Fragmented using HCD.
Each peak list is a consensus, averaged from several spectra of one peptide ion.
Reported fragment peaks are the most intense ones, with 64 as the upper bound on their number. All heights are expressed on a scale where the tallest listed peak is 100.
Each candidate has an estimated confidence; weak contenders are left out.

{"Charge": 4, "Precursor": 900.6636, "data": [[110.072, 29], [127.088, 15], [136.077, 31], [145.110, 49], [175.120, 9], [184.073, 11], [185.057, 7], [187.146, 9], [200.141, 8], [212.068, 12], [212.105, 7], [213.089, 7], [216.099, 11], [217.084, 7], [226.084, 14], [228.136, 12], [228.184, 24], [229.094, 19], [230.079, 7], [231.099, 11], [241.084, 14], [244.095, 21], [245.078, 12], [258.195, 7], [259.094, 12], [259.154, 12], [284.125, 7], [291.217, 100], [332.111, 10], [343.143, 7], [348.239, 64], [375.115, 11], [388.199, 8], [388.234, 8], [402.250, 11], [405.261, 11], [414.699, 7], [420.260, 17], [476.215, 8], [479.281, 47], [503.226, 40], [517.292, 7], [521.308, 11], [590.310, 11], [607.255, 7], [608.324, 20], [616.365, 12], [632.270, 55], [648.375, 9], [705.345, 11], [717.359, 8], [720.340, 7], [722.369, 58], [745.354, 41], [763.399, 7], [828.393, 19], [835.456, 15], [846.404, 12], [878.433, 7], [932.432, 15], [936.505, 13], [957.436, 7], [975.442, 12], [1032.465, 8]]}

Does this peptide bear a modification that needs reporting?
Yes. To report: an iTRAQ 4-plex tag on the N-terminus, an iTRAQ 4-plex tag on K14 and an iTRAQ 4-plex tag on K28.

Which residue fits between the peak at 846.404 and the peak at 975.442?
Gap 129.038: glutamate (E), residue mass 129.043.

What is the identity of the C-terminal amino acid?
Lysine, symbol K.

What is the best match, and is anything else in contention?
{"[iTRAQ4plex]-NEDELTEGNQSDDK[iTRAQ4plex]PMNEEEATINEMGK[iTRAQ4plex]": "very strong"}

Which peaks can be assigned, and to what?
y1 291.22 | y2 348.24 | y5 722.37 | b4 632.27 | tag ion 145.11 | y3 479.28 | b5 745.35 | b3 503.23 | int NE 244.10 | y4 608.32 | b6-H2O 828.39 | y6 835.46 | b14 2+ 932.43 | int NE-H2O 226.08 | int EE-H2O 241.08 | y7 936.51 | b7 975.44 | int IN 228.14 | int EE 259.09 | b6 846.40 | b1 259.15 | int ED 245.08 | y4-H2O 590.31 | int TE 231.10 | y5-NH3 705.35 | int QS 216.10 | int DK[iTRAQ4plex] 388.23 | b2 388.20 | b8 1032.47 | int IN-CO 200.14 | a5 717.36 | int ED-CO 217.08 | int TE-H2O 213.09 | int PMN 343.14 | b7-H2O 957.44